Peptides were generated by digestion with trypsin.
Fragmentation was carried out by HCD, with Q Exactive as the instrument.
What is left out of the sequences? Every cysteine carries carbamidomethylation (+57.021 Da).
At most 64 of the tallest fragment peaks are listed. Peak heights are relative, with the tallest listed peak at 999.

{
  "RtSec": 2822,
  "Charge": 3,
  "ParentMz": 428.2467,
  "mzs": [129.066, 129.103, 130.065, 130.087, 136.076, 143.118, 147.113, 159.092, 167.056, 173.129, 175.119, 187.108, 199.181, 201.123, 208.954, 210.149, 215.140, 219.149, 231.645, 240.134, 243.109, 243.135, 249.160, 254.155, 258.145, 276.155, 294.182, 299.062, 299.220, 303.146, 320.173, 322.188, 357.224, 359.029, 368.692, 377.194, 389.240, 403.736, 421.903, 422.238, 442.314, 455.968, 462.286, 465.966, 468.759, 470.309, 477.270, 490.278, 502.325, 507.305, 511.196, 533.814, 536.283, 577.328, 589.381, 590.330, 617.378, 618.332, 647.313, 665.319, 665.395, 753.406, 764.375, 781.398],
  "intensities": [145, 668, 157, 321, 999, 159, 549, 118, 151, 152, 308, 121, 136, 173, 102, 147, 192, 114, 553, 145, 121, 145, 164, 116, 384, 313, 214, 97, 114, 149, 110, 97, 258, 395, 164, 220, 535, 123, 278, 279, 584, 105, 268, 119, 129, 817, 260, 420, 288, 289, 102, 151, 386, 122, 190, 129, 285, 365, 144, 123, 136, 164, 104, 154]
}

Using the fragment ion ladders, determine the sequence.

Precursor neutral mass is 1281.718 Da (m/z 428.2467, charge state 3+).

y fragments, read from the C-terminus, starting with one water and one proton (19.018):
y1 147.113: +128.095 = K
y2 276.155: +129.042 = E
y3 389.240: +113.085 = L/I
y4 502.325: +113.085 = L/I
y5 665.395: +163.070 = Y
Between the last y ion and the whole peptide (MH+): 617.33 = a gap of unknown composition

With a proton (1.007) as the starting point, the b ladder from the N-terminus reads:
b2 320.173: +319.166 = a gap consistent with R + Y
b3 377.194: +57.021 = G
b4 490.278: +113.084 = L/I
b5 618.332: +128.054 = Q
b6 781.398: +163.066 = Y

Combined: <319.166>GLQYLLEK. These steps give only the mass of each gap. Any L could be I.

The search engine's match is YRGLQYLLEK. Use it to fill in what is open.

319.166 Da is YR, whose residues add up to 319.164.
The peptide's calculated mass is 1281.708 Da.

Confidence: 99%
Matched peaks:
147.113  y1
276.155  y2
389.240  y3
502.325  y4
665.395  y5
320.173  b2
377.194  b3
490.278  b4
618.332  b5
781.398  b6
129.103  y1-H2O
130.087  y1-NH3
258.145  y2-H2O
303.146  b2-NH3
764.375  b6-NH3
462.286  a4
753.406  a6
422.238  precursor-H2O^3+
136.076  Y immonium